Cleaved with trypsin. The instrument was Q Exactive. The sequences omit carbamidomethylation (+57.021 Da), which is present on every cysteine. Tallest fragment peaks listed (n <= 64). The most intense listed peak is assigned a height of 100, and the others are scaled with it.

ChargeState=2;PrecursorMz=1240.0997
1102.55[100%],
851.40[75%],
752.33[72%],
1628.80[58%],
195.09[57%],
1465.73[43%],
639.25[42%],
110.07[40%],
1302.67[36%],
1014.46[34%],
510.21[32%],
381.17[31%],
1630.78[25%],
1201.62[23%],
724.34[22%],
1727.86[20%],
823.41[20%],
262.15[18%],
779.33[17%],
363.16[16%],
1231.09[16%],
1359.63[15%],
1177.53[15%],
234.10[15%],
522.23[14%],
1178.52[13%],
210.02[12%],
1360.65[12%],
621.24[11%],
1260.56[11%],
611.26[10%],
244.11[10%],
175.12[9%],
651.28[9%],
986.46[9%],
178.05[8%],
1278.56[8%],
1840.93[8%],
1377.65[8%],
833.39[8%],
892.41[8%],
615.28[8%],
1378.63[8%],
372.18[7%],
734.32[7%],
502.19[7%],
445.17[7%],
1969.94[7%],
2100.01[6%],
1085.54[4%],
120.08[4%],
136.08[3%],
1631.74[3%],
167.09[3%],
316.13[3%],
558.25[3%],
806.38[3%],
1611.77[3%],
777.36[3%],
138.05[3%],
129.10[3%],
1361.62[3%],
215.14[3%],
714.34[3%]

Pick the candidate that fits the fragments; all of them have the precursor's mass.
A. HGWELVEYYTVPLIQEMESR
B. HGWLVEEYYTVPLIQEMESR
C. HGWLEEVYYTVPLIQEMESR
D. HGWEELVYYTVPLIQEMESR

The peptide is HGWEELVYYTVPLIQEMESR (D). Matched b and y ions: 19 for A, 18 for B, 20 for C and 22 for D.

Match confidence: firm
Annotation: 1102.55 [y9] | 851.40 [b7] | 752.33 [b6] | 1628.80 [y13] | 195.09 [b2] | 1465.73 [y12] | 639.25 [b5] | 110.07 [Imm-H] | 1302.67 [y11] | 1014.46 [b8] | 510.21 [b4] | 381.17 [b3] | 1201.62 [y10] | 724.34 [a6] | 1727.86 [y14] | 823.41 [a7] | 262.15 [y2] | 779.33 [y6] | 363.16 [b3-H2O] | 1231.09 [p-H2O²⁺] | 1359.63 [b11-H2O] | 1177.53 [b9] | 522.23 [y4] | 621.24 [b5-H2O] | 1260.56 [b10-H2O] | 611.26 [a5] | 244.11 [internal GW] | 175.12 [y1] | 651.28 [y5] | 986.46 [a8] | 1278.56 [b10] | 1377.65 [b11] | 833.39 [b7-H2O] | 892.41 [y7] | 372.18 [internal EEL] | 734.32 [b6-H2O] | 502.19 [internal GWEE] | 445.17 [internal WEE] | 136.08 [Imm-Y] | 167.09 [a2] | 316.13 [internal WE] | 558.25 [internal WEEL] | 806.38 [y13-NH3²⁺] | 1611.77 [y13-NH3]